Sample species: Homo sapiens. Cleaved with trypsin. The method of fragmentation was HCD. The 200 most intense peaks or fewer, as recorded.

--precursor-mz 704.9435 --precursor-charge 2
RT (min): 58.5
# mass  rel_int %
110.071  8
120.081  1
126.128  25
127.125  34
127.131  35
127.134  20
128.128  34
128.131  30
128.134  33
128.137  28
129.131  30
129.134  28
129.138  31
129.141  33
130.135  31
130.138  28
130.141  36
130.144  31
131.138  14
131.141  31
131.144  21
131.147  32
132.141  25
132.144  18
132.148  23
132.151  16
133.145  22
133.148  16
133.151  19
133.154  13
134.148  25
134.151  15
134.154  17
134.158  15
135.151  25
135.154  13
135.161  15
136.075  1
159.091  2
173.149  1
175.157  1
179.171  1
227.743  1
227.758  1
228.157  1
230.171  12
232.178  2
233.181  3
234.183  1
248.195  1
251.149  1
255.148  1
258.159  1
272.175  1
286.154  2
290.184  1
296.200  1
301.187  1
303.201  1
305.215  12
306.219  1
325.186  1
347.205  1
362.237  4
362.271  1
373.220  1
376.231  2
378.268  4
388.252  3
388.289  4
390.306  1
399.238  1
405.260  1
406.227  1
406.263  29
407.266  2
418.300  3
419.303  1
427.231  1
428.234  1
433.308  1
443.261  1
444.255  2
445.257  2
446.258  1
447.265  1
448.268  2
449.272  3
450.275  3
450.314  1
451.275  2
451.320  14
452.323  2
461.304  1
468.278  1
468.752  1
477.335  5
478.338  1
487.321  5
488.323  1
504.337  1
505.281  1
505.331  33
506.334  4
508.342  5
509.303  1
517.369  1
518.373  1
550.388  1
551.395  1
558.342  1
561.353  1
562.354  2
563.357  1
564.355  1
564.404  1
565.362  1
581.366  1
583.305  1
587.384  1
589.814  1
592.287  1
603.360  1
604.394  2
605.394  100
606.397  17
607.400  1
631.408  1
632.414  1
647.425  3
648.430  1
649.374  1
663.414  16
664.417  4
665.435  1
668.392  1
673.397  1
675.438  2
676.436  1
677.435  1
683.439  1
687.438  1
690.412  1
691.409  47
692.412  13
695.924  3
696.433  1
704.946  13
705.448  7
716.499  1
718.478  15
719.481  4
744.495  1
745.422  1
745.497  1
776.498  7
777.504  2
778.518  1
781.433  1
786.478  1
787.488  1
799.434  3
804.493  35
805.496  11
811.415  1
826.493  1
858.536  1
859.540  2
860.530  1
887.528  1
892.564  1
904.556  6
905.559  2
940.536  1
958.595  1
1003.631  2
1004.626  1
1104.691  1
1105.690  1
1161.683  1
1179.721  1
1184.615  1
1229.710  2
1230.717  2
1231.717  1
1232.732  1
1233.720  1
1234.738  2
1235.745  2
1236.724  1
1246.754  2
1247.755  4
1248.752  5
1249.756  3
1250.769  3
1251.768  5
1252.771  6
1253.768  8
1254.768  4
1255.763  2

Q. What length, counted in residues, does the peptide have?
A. Residues: 7.

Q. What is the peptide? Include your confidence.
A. [TMTpro]-TVWLPGK[TMTpro]
Estimated confidence: almost certain

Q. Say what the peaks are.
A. 126.13 -> reporter; 127.13 -> reporter; 127.13 -> reporter; 127.13 -> reporter; 128.13 -> reporter; 128.13 -> reporter; 128.13 -> reporter; 128.14 -> reporter; 129.13 -> reporter; 129.13 -> reporter; 129.14 -> reporter; 129.14 -> reporter; 130.14 -> reporter; 130.14 -> reporter; 130.14 -> reporter; 130.14 -> reporter; 131.14 -> reporter; 131.14 -> reporter; 131.14 -> reporter; 131.15 -> reporter; 132.14 -> reporter; 132.14 -> reporter; 132.15 -> reporter; 132.15 -> reporter; 133.15 -> reporter; 133.15 -> reporter; 133.15 -> reporter; 133.15 -> reporter; 134.15 -> reporter; 134.15 -> reporter; 134.15 -> reporter; 134.16 -> reporter; 135.15 -> reporter; 135.15 -> reporter; 135.16 -> reporter; 159.09 -> imm. W; 258.16 -> int VW-CO; 286.15 -> int VW; 305.22 -> intact tag; 306.22 -> intact tag iso1; 378.27 -> a1; 399.24 -> int VWL; 406.26 -> b1; 407.27 -> b1 iso1; 433.31 -> y1-H2O; 451.32 -> y1; 452.32 -> y1 iso1; 477.34 -> a2; 478.34 -> a2 iso1; 487.32 -> b2-H2O; 488.32 -> b2-H2O iso1; 505.33 -> b2; 506.33 -> b2 iso1; 508.34 -> y2; 587.38 -> y3-H2O; 605.39 -> y3; 606.40 -> y3 iso1; 607.40 -> y3 iso2; 663.41 -> a3; 664.42 -> a3 iso1; 673.40 -> b3-H2O; 691.41 -> b3; 692.41 -> b3 iso1; 704.95 -> precursor^2; 705.45 -> precursor^2 iso1; 718.48 -> y4; 719.48 -> y4 iso1; 776.50 -> a4; 777.50 -> a4 iso1; 786.48 -> b4-H2O; 787.49 -> b4-H2O iso1; 804.49 -> b4; 805.50 -> b4 iso1; 887.53 -> y5-NH3; 904.56 -> y5; 905.56 -> y5 iso1; 1003.63 -> y6; 1004.63 -> y6 iso1

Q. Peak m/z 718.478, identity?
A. The peak at m/z 718.478 is assigned to y4, which represents the last 4 residues (LPGK), charge 1+.